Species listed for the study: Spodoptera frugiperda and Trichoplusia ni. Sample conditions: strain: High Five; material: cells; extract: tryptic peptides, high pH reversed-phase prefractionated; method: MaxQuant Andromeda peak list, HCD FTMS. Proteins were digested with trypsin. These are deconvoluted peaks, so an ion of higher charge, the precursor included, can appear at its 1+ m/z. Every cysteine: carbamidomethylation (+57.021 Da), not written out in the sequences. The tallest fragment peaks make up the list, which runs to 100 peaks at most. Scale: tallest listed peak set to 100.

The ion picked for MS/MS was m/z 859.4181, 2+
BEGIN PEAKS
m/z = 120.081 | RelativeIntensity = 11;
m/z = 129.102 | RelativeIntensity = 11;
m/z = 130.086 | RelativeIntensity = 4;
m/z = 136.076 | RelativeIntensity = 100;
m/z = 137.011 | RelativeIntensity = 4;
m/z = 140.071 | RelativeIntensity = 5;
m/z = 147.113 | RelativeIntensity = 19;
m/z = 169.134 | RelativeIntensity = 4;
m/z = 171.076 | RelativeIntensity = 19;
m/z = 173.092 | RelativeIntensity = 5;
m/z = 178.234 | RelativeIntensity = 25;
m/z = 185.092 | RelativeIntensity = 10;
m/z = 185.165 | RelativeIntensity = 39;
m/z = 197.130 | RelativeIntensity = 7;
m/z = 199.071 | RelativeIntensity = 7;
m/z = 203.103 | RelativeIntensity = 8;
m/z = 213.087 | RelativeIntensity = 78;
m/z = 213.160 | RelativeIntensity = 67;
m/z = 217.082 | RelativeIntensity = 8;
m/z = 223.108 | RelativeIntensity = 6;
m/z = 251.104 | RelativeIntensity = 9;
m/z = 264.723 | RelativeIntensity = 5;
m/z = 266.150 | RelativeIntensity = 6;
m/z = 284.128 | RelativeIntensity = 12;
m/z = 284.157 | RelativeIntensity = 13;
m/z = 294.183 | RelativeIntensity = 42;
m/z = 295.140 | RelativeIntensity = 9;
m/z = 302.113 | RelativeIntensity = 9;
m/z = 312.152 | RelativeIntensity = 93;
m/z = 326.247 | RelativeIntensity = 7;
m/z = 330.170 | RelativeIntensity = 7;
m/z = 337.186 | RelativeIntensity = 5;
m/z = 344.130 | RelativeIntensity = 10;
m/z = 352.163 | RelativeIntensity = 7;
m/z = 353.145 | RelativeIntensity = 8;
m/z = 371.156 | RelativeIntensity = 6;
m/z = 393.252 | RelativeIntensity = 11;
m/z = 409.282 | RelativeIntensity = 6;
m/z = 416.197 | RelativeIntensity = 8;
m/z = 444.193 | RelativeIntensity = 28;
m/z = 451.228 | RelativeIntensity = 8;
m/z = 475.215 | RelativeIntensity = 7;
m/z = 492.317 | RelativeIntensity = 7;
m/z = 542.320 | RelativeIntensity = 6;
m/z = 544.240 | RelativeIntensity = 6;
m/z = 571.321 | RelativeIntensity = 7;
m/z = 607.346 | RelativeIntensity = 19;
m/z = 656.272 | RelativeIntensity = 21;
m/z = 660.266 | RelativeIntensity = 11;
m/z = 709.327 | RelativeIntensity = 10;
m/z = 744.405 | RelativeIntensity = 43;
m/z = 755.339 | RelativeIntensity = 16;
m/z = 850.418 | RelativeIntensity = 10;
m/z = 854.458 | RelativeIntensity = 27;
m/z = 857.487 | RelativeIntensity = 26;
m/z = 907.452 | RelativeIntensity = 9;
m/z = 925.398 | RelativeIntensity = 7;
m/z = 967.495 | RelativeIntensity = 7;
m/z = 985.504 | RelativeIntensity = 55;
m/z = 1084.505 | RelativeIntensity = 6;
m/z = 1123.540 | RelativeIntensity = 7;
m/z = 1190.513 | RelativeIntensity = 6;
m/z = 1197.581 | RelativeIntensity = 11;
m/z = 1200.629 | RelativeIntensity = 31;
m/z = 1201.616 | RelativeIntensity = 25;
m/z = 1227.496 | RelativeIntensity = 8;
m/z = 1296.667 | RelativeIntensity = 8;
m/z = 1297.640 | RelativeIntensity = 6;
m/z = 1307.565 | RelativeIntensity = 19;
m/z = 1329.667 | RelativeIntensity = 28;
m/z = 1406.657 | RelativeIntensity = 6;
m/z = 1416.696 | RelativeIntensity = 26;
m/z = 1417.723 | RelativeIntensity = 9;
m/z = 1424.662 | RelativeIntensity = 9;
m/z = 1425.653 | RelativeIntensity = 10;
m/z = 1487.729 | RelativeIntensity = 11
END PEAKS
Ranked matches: {"ETASEDDLLHDVVFK": "99%"}
Modified residues: none; Formula: C75H116N18O28; Calculated monoisotopic mass: 1716.8206 Da; Mass error: +0.6 ppm; Matched intensity: 36%; Bond coverage: 11 of 14; Neutral mass: 1716.822 Da; Order taken from the database: E1-T2, D6-L8
Identified fragments: 147.113 = y1, 294.183 = y2, 393.252 = y3, 492.317 = y4, 607.346 = y5, 744.405 = y6, 857.487 = y7, 1200.629 = y10, 1329.667 = y11, 1416.696 = y12, 1487.729 = y13, 1424.662 = b13, 129.102 = y1-H2O, 130.086 = y1-NH3, 213.087 = b2-H2O, 284.128 = b3-H2O, 371.156 = b4-H2O, 1307.565 = b12-H2O, 1406.657 = b13-H2O, 203.103 = a2, 850.418 = p-H2O++, 352.163 = HDV internal, 451.228 = HDVV internal, 120.081 = Imm-F, 1425.653 = b13 13C